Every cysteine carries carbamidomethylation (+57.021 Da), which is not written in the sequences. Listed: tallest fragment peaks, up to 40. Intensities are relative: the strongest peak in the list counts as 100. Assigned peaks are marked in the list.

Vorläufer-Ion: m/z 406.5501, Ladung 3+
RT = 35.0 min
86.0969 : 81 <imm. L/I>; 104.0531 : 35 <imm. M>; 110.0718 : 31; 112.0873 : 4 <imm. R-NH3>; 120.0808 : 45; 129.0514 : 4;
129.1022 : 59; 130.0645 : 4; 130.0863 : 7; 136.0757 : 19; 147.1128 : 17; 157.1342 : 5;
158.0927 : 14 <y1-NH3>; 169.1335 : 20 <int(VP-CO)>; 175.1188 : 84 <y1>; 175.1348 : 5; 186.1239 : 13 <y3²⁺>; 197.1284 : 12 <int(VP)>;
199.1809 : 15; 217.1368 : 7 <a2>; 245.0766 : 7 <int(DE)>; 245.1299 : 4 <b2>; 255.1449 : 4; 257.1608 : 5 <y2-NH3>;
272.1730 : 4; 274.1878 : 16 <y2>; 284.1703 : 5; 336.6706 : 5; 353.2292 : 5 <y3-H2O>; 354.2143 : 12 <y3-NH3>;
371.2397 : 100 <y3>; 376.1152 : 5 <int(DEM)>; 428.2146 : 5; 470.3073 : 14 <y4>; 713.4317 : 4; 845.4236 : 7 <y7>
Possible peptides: {"MLKDEMVPVR": "secure"}
Formula: C52H92N14O15S2
Error: -1.9 ppm
Intensity explained: 65%
Bond coverage: 6 of 9
Measured neutral mass: 1216.628 Da
Stretches of unproven order: M1-L2, D4-M6

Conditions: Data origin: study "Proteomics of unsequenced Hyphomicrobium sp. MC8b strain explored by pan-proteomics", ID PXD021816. Derived from Hyphomicrobium sp. MC8b. Sample details: strain: MC8b; material: cells; medium: mineral minimal medium; time: exponential phase; genome: PRJEB40967. Proteolysis: trypsin. The instrument was Q Exactive HF.